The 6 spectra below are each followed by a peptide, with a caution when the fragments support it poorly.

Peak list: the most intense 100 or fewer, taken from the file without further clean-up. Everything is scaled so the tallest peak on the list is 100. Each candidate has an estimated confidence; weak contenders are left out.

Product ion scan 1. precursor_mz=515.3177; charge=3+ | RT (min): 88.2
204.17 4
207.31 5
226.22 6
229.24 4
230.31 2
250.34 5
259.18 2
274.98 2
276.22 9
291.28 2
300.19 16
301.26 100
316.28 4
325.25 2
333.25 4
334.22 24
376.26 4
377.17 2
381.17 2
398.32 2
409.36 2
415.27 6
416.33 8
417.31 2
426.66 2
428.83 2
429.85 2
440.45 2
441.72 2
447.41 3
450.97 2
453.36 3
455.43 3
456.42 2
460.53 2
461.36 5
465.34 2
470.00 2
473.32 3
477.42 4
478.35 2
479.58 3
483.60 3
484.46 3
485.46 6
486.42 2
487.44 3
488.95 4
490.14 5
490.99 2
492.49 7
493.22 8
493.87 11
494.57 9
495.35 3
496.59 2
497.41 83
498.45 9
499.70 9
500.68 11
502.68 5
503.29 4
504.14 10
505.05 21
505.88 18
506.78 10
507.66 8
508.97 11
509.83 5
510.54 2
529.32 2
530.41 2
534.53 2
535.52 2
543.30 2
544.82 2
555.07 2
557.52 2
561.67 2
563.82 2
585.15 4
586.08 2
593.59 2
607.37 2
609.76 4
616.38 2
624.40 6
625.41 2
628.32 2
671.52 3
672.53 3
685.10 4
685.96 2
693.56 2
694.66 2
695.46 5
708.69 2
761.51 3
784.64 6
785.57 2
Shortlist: no confident match

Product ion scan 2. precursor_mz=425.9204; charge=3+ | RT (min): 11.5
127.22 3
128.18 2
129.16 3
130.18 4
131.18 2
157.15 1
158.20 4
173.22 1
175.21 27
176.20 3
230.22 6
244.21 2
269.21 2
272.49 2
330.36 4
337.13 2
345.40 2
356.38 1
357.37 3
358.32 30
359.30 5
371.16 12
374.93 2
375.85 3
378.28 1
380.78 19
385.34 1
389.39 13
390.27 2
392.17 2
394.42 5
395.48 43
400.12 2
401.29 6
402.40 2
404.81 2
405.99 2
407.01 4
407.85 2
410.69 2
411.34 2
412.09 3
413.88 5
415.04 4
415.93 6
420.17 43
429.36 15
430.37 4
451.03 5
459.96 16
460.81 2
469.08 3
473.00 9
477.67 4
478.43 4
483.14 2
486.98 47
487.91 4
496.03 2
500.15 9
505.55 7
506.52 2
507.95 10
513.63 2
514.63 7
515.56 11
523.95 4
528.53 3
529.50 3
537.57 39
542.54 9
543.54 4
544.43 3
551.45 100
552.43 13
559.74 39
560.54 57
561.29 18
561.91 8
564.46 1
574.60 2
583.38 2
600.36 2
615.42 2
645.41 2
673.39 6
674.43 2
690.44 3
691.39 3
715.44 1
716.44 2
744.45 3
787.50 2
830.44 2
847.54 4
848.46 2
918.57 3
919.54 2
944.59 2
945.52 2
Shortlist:
1. [+229.1629]-AATSRAARSR - 0.35
Peaks accounted for: 158.20 is y1-17 | 175.21 is y1 | 420.17 is prec-18^3+ | 507.95 is b8^2+ | 551.45 is b9^2+ | 560.54 is y5 or b4

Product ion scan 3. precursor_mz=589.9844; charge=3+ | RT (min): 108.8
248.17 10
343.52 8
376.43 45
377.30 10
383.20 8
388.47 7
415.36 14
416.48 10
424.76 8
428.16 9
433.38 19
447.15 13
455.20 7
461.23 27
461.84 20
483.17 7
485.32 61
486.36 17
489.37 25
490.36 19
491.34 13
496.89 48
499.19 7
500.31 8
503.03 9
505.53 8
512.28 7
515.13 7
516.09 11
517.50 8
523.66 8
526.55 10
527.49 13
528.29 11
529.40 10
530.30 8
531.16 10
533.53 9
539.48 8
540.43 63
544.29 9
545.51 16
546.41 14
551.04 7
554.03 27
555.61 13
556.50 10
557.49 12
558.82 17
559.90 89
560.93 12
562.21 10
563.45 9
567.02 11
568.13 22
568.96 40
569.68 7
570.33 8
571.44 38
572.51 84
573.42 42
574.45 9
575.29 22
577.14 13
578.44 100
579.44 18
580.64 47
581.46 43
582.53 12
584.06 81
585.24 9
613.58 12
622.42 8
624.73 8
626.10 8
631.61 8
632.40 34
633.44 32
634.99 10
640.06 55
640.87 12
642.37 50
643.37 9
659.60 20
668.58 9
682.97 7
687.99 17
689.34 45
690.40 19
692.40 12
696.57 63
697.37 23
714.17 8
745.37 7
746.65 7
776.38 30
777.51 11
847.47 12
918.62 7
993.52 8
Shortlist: unknown

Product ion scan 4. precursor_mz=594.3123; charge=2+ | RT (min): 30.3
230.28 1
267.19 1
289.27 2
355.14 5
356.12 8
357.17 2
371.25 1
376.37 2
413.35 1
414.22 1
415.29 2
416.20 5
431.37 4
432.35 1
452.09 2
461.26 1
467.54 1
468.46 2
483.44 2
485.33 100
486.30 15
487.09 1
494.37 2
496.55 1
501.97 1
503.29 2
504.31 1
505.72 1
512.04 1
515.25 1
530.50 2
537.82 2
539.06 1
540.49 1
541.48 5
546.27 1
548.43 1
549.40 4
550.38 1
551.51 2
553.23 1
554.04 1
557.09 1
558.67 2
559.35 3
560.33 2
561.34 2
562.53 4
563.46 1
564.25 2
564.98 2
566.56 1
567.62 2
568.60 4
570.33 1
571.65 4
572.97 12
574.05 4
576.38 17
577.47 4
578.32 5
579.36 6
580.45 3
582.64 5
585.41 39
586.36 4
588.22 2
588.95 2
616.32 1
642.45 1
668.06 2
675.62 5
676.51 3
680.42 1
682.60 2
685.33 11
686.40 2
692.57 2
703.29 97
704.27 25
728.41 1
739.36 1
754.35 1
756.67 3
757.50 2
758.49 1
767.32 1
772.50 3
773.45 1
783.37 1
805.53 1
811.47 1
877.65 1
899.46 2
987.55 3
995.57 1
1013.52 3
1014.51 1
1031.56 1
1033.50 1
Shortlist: unassigned

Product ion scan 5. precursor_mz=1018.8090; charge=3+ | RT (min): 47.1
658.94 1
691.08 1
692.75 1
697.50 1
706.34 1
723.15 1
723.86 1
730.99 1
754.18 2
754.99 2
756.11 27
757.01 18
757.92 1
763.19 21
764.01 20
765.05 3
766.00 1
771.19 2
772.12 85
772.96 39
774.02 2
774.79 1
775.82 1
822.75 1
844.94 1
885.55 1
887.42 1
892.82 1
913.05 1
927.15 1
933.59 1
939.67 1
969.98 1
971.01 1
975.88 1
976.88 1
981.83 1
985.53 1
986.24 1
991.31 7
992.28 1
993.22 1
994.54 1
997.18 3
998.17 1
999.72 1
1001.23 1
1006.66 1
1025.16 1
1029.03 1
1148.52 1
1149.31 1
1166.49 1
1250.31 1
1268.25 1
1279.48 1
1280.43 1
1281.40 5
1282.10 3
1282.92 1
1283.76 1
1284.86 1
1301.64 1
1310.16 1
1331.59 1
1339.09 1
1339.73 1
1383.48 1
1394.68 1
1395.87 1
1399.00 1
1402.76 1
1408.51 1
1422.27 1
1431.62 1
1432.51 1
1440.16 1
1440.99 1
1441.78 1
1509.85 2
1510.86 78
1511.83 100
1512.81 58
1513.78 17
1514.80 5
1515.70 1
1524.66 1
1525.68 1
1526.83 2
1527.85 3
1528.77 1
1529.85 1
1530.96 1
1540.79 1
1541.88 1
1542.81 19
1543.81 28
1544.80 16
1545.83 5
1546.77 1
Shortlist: no confident match

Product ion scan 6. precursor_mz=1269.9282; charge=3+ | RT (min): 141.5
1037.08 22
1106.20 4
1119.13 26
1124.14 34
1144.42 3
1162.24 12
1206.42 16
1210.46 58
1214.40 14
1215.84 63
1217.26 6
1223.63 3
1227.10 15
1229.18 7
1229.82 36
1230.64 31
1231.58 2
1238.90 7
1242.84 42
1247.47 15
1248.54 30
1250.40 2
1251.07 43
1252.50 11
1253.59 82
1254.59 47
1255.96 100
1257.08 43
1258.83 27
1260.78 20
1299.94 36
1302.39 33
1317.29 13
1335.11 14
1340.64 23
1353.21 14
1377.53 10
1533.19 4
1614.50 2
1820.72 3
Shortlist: no peptide assigned

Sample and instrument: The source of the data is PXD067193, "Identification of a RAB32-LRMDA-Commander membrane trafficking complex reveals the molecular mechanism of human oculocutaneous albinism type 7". Sample source (organism): Homo sapiens. The protein sample was treated with trypsin for digestion. The spectra were recorded with CID fragmentation. Fragment m/z values are accurate only to about 0.5.